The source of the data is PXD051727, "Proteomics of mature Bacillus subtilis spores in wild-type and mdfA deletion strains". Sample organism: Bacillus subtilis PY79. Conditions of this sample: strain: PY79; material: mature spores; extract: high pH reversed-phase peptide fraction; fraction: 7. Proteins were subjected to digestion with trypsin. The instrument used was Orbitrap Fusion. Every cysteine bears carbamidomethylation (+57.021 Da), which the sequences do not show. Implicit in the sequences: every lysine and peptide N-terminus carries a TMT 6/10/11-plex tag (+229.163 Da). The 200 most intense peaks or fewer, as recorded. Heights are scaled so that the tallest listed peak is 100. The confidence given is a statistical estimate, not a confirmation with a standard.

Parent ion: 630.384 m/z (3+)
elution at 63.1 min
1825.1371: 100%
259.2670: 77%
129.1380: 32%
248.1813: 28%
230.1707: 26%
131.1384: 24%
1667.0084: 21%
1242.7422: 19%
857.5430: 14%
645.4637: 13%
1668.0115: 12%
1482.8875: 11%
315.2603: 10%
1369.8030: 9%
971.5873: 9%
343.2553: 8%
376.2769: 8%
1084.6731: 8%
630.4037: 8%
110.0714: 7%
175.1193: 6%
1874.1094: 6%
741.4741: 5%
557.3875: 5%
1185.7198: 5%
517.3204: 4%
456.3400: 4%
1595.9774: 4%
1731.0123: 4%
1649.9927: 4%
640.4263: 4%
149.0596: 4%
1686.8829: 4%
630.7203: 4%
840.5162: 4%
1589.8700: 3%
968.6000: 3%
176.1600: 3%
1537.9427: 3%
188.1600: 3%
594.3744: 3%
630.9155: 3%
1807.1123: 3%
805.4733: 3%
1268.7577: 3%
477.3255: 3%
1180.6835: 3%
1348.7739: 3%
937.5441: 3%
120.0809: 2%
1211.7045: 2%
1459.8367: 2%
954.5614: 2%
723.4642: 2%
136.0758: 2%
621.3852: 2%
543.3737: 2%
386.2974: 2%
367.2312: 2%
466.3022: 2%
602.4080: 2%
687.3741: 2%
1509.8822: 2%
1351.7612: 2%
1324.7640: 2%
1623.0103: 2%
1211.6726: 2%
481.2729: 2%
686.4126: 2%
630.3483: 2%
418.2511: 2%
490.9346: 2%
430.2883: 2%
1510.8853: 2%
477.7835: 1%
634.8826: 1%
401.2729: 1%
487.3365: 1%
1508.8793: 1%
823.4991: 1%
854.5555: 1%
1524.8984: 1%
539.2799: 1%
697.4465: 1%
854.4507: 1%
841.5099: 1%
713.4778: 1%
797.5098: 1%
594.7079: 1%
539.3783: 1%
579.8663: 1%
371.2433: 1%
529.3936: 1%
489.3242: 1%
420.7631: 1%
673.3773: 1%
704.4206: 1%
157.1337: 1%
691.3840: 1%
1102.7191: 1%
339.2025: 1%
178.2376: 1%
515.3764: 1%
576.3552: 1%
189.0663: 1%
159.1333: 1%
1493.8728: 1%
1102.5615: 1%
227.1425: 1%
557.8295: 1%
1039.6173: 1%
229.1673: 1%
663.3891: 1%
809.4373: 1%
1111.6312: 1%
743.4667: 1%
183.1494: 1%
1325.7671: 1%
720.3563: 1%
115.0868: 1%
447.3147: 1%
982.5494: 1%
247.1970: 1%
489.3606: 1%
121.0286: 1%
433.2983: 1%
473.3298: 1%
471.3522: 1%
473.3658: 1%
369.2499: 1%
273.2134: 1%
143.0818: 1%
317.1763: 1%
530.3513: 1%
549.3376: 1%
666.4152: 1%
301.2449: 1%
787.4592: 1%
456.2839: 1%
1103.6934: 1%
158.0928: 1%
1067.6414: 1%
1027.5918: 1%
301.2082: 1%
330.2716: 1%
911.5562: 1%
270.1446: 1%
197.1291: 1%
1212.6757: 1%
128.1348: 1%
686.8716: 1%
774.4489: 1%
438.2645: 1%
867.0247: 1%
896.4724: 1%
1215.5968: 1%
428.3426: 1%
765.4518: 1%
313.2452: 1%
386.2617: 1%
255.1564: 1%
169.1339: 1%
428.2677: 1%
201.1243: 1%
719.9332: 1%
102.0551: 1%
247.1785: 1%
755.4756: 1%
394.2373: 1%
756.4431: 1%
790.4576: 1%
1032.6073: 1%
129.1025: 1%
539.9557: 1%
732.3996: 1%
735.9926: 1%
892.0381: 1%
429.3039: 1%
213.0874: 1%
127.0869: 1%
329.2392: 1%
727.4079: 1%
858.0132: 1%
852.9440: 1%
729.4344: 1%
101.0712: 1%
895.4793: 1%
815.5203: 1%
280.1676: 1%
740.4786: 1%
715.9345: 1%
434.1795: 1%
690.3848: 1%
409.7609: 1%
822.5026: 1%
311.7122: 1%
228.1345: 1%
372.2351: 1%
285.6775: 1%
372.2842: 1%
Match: ILTM[Oxidation]TINPDKIR
Est. probability: 0.99
Modified residues: oxidation on M4
Molecular formula: C78[13C]8H151N19[15N]2O23S
Calculated monoisotopic mass: 1888.1221 Da
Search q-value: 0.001
Source protein: Polyribonucleotide nucleotidyltransferase (pnp, P50849)
Location: 556-567
Species: Bacillus subtilis
Precursor neutral mass: 1888.130 Da
Peak identities: reporter = 128.13 | reporter = 129.14 | reporter = 131.14 | y1-NH3 = 158.09 | y1 = 175.12 | whole tag = 230.17 | a1 = 315.26 | b1 = 343.26 | y4-NH3²⁺ = 372.24 | y5-NH3²⁺ = 420.76 | a2 = 428.34 | b2 = 456.34 | y6-NH3²⁺ = 477.78 | a3 = 529.39 | b3-H2O = 539.38 | b3 = 557.39 | b4-CH4SO = 640.43 | y3 = 645.46 | b4-H2O = 686.41 | b4 = 704.42 | b5-CH4SO = 741.47 | y4-NH3 = 743.47 | b5-H2O = 787.46 | b5 = 805.47 | y5-NH3 = 840.52 | b6-CH4SO = 854.56 | y5 = 857.54 | b11²⁺ = 858.01 | y6-NH3 = 954.56 | b7-CH4SO = 968.60 | y6 = 971.59 | b7 = 1032.61 | y7-NH3 = 1067.64 | y7 = 1084.67 | b9-CH4SO = 1180.68 | y8 = 1185.72 | y9-CH4SO = 1268.76 | y10-CH4SO = 1369.80 | y11-CH4SO = 1482.89 | b10-CH4SO = 1537.94